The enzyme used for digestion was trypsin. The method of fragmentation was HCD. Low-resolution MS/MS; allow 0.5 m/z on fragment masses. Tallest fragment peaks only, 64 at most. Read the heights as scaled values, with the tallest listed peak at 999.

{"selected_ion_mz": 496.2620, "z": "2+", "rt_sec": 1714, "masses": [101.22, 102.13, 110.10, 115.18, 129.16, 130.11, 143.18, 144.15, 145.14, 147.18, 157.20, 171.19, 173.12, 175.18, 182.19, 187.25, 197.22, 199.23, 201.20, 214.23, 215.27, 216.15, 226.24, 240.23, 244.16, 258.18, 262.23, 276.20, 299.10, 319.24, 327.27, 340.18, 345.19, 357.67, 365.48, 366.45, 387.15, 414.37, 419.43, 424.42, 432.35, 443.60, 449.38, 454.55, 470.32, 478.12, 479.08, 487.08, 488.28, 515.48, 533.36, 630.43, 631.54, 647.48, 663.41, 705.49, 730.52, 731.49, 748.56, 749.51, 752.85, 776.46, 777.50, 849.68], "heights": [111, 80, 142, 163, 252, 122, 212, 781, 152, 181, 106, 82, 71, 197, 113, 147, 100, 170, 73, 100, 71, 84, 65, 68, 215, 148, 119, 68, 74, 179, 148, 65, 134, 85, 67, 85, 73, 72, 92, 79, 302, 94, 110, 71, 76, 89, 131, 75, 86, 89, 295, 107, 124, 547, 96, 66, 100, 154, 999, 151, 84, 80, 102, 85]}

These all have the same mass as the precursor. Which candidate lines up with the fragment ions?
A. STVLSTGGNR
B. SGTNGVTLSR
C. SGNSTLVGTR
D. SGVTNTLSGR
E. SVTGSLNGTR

D: SGVTNTLSGR. The counts of b and y ions that match are 2 for A, 5 for B, 5 for C, 10 for D and 6 for E.

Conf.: high
Peak labels:
y1 +R: 175.18
y3 +SG: 319.24
y4 +L: 432.35
y5 +T: 533.36
y6 +N: 647.48
y7 +T: 748.56
y8^2 +V: 424.42
b2 +SG: 145.14
b3 +V: 244.16
b4 +T: 345.19
y1-18: 157.20
y2-18: 214.23
y4-18: 414.37
y6-17: 630.43
b3-18: 226.24
b4-18: 327.27
a3: 216.15
y7 M+1: 749.51